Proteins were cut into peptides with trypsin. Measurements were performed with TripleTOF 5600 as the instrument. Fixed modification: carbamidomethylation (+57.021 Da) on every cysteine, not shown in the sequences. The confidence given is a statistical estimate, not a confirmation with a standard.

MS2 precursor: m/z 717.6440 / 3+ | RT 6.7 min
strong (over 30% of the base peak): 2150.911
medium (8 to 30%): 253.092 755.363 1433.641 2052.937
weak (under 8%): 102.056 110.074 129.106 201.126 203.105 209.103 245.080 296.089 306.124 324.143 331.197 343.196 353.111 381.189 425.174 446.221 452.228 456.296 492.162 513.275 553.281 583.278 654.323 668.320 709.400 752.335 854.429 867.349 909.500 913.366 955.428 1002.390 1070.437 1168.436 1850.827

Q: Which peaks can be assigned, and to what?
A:
y2+ +PS: 203.105
y3+ +K: 331.197
y4+ +D: 446.221
y5+ +H: 583.278
y6+ +A: 654.323
y7+ +T: 755.363
y8+ +V: 854.429
b3+ +KVD: 343.196
b6+ +LES[Phospho]: 752.335
b7+ +D: 867.349
b10+ +GED: 1168.436
b7-H2O++: 425.174
b9-H3PO4+: 955.428
b17-H3PO4+: 1850.827
parent+: 2150.911
internal HDK: 381.189
immonium E: 102.056
immonium H: 110.074

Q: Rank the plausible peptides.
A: KVDLES[Phospho]DGEDEVTAHDKPS 99%

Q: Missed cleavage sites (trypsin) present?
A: 1, on the C-terminal side of K1.

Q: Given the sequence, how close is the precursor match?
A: The calculated m/z equals 717.6424; accordingly, the error equals +2.3 ppm.

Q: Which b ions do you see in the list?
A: b3, b6, b7 and b10.